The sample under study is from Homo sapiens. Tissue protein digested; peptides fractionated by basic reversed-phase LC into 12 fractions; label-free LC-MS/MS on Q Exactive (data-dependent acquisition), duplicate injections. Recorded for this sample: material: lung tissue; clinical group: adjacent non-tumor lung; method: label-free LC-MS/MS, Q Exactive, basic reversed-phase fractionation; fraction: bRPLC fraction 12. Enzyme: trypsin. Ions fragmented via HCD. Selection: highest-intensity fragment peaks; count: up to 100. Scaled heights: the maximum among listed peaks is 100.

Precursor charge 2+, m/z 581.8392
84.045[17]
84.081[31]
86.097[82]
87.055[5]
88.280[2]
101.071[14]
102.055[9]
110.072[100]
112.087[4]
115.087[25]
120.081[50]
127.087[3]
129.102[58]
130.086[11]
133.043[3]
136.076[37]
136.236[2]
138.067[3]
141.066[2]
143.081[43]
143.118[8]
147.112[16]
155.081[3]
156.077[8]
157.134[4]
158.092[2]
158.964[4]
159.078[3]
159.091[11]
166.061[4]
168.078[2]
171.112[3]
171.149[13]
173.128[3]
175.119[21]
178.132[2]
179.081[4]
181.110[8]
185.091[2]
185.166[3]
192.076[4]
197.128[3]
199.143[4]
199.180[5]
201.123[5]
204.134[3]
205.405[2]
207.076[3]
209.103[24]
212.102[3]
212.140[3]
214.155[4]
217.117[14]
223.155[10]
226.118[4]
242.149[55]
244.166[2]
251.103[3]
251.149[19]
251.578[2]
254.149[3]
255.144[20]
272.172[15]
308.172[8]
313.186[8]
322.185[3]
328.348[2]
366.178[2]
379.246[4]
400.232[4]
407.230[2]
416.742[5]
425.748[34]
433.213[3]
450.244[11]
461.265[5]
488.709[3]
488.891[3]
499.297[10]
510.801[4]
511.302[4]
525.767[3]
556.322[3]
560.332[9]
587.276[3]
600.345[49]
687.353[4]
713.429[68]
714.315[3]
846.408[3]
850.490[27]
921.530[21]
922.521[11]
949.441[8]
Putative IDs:
#1 (carb)-VVAHLTVQPR, 0.99
Mods: carbamylation on the N-terminus; Theoretical neutral mass: 1161.6618 Da; Precursor error: +1.7 ppm; Matched intensity: 64%; Cleavages seen: 9 of 9; Protein's organism: Homo sapiens; Neutral mass: 1161.664 Da
Fragment ions:
mz,ion
84.045,imm(Q-NH3)
86.097,imm(L/I)
101.071,imm(Q)
110.072,imm(H)
112.087,imm(R-NH3)
115.087,a1
143.081,b1
143.118,int VA-CO
158.092,y1-NH3
171.112,int VA
173.128,int TV-CO
175.119,y1
181.110,int AH-CO
201.123,int TV
209.103,int AH
214.155,a2
223.155,int HL-CO
226.118,int QP
242.149,b2
251.149,int HL
255.144,y2-NH3
272.172,y2
308.172,int VAH
313.186,b3
322.185,int AHL
400.232,y3
416.742,y7-H2O²⁺
425.748,y7²⁺
450.244,b4
461.265,y8²⁺
499.297,y4
510.801,y9²⁺
511.302,y9²⁺+i
600.345,y5
713.429,y6
850.490,y7
921.530,y8